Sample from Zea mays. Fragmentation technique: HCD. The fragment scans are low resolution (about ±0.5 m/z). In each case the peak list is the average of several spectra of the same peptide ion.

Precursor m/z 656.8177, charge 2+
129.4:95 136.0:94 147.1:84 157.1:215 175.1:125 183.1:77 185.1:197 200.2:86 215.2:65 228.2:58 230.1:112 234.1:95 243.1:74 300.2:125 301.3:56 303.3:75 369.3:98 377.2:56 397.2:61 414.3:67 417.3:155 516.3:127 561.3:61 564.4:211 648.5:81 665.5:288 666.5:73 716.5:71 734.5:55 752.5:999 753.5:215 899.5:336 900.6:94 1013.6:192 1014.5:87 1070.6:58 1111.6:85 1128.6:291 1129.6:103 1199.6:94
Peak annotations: y1 175.1, y2 303.3, y3 417.3, y4 564.4, y5 665.5, y6 752.5, y7 899.5, y8 1013.6, y9 1128.6, y10 1199.6, b2 185.1, b3 300.2, b4 414.3, b5 561.3, y6-H2O 734.5, y9-NH3 1111.6, b4-NH3 397.2, y1-H2O or a2 157.1, y5+i 666.5, y6+i 753.5, y7+i 900.6, y8+i 1014.5, y9+i 1129.6
Candidate peptides:
#1 LADNFSTFNQR [high]
Modified residues: none
Chemical formula: C57H85N17O19
Monoisotopic mass: 1311.6208 Da
Explained intensity: 75%
Bond coverage: 10 of 10
Order not fixed by the main ion series: none